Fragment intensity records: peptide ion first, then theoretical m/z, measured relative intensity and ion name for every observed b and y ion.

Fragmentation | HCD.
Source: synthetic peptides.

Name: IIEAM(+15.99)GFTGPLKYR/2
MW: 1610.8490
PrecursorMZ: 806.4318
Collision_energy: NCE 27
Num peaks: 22
175.119 13 y1
227.175 35 b2
338.182 26 y2
356.218 20 b3
427.255 19 b4
466.277 10 y3
574.291 5 b5
593.308 18 y10²⁺
628.826 59 y11²⁺
631.312 3 b6
676.414 15 y5
693.348 100 y12²⁺
733.436 39 y6
749.890 30 y13²⁺
778.380 9 b7
834.483 52 y7
879.428 3 b8
981.552 19 y8
1038.573 75 y9
1185.609 28 y10
1256.646 25 y11
1385.688 23 y12

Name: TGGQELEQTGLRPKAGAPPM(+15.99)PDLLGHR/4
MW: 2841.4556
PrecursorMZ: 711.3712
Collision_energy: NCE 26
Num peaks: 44
159.076 15 b2
175.119 6 y1
216.098 6 b3
298.187 2 y5²⁺
312.178 2 y2
344.156 17 b4
369.199 19 y3
404.227 43 y7²⁺
473.199 10 b5
482.283 17 y4
526.271 3 y9²⁺
574.798 34 y10²⁺
576.982 1 y16³⁺
586.283 5 b6
595.367 16 y5
597.983 21 b18³⁺
630.334 20 b19³⁺
633.684 2 y18³⁺
635.823 2 b12²⁺
667.367 5 y19³⁺
674.346 4 y13²⁺
679.346 61 b20³⁺
710.053 5 y20³⁺
710.394 15 y6
715.326 3 b7
750.039 8 b22³⁺
753.067 15 y21³⁺
786.919 2 y15²⁺
790.762 13 y22³⁺
807.447 100 y7
812.426 3 b16²⁺
833.776 14 y23³⁺
847.945 13 b17²⁺
876.462 3 y24³⁺
895.469 8 y25³⁺
896.471 6 b18²⁺
914.477 4 y26³⁺
944.432 1 b9
954.483 4 y8
1018.515 14 b20²⁺
1051.535 6 y9
1124.555 1 b22²⁺
1148.588 1 y10
1270.639 2 b12

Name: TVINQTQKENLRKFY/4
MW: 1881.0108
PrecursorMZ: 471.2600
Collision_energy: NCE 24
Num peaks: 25
182.081 2 y1
201.123 14 b2
314.207 1 b3
329.150 1 y2
363.719 1 y5²⁺
420.740 1 y6²⁺
428.250 1 b4
442.910 1 y10³⁺
457.245 1 y3
485.261 1 y7²⁺
485.597 1 y11³⁺
523.611 12 y12³⁺
549.309 1 y8²⁺
556.309 2 b5
561.306 100 y13³⁺
594.328 8 y14³⁺
613.338 1 y9²⁺
613.346 1 y4
663.862 2 y10²⁺
727.891 3 y11²⁺
784.913 5 y12²⁺
785.415 4 b7
840.473 1 y6
841.455 1 y13²⁺
969.515 1 y7

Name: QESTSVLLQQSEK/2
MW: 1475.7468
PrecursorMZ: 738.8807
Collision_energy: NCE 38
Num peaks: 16
147.113 49 y1
258.108 87 b2
276.155 21 y2
345.140 32 b3
363.187 96 y3
446.188 2 b4
491.246 77 y4
619.305 71 y5
732.389 100 y6
745.373 2 b7
845.473 96 y7
944.541 28 y8
1031.573 34 y9
1132.621 10 y10
1219.653 21 y11
1348.695 2 y12

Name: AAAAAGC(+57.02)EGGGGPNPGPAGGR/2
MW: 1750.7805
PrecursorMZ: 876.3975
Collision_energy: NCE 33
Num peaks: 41
143.081 14 b2
175.119 4 y1
214.119 43 b3
232.140 6 y2
285.156 38 b4
289.162 16 y3
356.193 10 b5
360.199 3 y4
413.214 5 b6
440.225 1 y10²⁺
457.252 26 y5
497.247 1 y12²⁺
514.273 12 y6
525.757 1 y13²⁺
573.245 4 b7
590.279 1 y14²⁺
611.326 100 y7
670.294 1 y15²⁺
698.805 1 y16²⁺
702.288 3 b8
725.369 4 y8
734.323 2 y17²⁺
759.309 1 b9
769.842 1 y18²⁺
805.360 1 y19²⁺
816.331 2 b10
822.422 18 y9
873.352 2 b11
879.443 13 y10
930.373 2 b12
936.465 13 y11
993.486 15 y12
1050.508 38 y13
1141.469 2 b14
1179.550 19 y14
1295.543 1 b16
1339.581 11 y15
1396.602 35 y16
1467.639 16 y17
1538.677 3 y18
1609.714 1 y19

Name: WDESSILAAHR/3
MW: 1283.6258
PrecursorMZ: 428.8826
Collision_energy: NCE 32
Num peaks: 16
156.593 4 y2²⁺
175.119 26 y1
192.111 4 y3²⁺
227.630 5 y4²⁺
284.172 8 y5²⁺
302.114 5 b2
312.178 12 y2
383.215 35 y3
427.746 3 y8²⁺
431.156 4 b3
454.252 100 y4
567.336 64 y5
605.220 2 b5
680.420 8 y6
767.452 8 y7
854.484 7 y8

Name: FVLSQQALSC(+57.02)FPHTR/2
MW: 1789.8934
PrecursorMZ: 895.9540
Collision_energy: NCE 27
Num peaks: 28
175.119 12 y1
247.144 65 b2
276.167 16 y2
360.228 20 b3
413.226 8 y3
447.260 12 b4
510.278 98 y4
575.319 9 b5
608.798 3 y10²⁺
657.347 31 y5
672.828 7 y11²⁺
703.377 11 b6
716.344 30 y12²⁺
772.886 37 y13²⁺
774.414 14 b7
817.377 30 y6
822.420 4 y14²⁺
904.409 100 y7
974.531 4 b9
1017.493 63 y8
1088.531 69 y9
1216.589 54 y10
1281.630 4 b11
1344.648 25 y11
1431.680 32 y12
1515.741 2 b13
1544.764 12 y13
1616.789 2 b14

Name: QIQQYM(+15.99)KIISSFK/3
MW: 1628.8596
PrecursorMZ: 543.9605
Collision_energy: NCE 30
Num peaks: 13
147.113 53 y1
242.150 20 b2
294.181 12 y2
370.208 6 b3
468.245 76 y4
485.276 23 y8²⁺
566.807 42 y9²⁺
581.329 100 y5
630.836 44 y10²⁺
694.413 53 y6
694.866 40 y11²⁺
751.408 7 y12²⁺
822.508 32 y7

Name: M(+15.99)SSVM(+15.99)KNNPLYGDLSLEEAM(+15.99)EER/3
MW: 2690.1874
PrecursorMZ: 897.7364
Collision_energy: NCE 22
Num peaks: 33
175.119 12 y1
235.075 13 b2
304.162 7 y2
433.204 14 y3
462.699 10 b8²⁺
511.226 25 b9²⁺
511.727 20 y8²⁺
567.768 53 b10²⁺
580.240 19 y4
649.299 68 b11²⁺
651.277 32 y5
677.810 16 b12²⁺
697.809 10 y12²⁺
735.324 74 b13²⁺
779.341 23 y13²⁺
780.319 50 y6
791.866 68 b14²⁺
835.382 49 b15²⁺
835.883 46 y14²⁺
884.409 31 y15²⁺
891.924 13 b16²⁺
909.362 82 y7
924.391 35 b8
956.445 32 b17²⁺
1020.966 13 b18²⁺
1021.444 18 b9
1022.446 59 y8
1109.478 100 y9
1134.528 12 b10
1222.562 18 y10
1337.589 17 y11
1394.610 51 y12
1557.674 21 y13

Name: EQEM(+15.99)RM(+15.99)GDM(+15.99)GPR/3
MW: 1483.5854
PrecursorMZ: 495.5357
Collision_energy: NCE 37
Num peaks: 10
136.589 4 y2²⁺
175.119 37 y1
258.108 8 b2
272.172 35 y2
296.131 14 y5²⁺
329.193 100 y3
476.229 92 y4
591.255 20 y5
648.277 32 y6
795.312 6 y7

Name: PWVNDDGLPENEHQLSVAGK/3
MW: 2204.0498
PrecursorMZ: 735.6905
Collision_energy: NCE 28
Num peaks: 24
147.113 16 y1
204.134 18 y2
275.171 18 y3
284.139 100 b2
383.208 26 b3
420.240 12 y8²⁺
461.272 9 y5
497.251 5 b4
541.783 9 y10²⁺
574.356 7 y6
612.278 12 b5
654.831 79 y12²⁺
702.414 8 y7
711.373 6 y13²⁺
739.884 26 y14²⁺
797.397 17 y15²⁺
839.473 15 y8
854.910 17 y16²⁺
897.410 13 b8
911.932 43 y17²⁺
961.466 54 y18²⁺
1029.979 10 b19²⁺
1054.506 20 y19²⁺
1308.654 35 y12